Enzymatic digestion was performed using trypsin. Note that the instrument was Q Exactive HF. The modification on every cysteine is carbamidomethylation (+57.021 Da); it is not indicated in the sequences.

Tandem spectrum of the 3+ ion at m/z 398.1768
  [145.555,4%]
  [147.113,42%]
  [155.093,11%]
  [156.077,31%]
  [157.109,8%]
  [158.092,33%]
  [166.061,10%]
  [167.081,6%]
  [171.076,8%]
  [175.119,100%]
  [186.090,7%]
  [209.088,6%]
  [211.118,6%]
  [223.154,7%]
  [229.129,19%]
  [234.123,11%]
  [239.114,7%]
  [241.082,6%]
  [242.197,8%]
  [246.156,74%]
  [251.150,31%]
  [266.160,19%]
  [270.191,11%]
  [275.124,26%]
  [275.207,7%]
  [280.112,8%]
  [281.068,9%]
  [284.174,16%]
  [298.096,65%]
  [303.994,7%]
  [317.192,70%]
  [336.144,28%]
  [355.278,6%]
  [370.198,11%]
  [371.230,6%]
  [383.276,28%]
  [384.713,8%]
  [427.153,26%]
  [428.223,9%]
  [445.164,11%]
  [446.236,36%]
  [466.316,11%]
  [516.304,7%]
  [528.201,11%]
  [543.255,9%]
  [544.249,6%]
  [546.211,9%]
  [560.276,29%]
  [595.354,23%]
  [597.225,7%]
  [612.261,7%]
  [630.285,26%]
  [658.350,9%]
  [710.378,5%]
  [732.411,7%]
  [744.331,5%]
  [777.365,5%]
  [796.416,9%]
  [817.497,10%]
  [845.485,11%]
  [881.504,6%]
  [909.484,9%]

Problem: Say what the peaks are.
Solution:
175.119 → y1 +R
246.156 → y2 +A
317.192 → y3 +A
446.236 → y4 +E
560.276 → y5 +N
298.096 → b2 +HC
445.164 → b3 +F
546.211 → b4 +T
157.109 → y1-H2O
158.092 → y1-NH3
229.129 → y2-NH3
428.223 → y4-H2O
543.255 → y5-NH3
630.285 → y6-NH3
427.153 → b3-H2O
528.201 → b4-H2O

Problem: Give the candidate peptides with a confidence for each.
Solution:
1. HCFTSNEAAR 0.99

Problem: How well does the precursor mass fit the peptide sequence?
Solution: Compared with the calculated m/z (398.1770), the error amounts to -0.4 ppm.

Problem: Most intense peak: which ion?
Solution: At m/z 175.119: y1, corresponding to the last residue (R), charge 1+.

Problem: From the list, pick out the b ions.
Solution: b2, b3 and b4.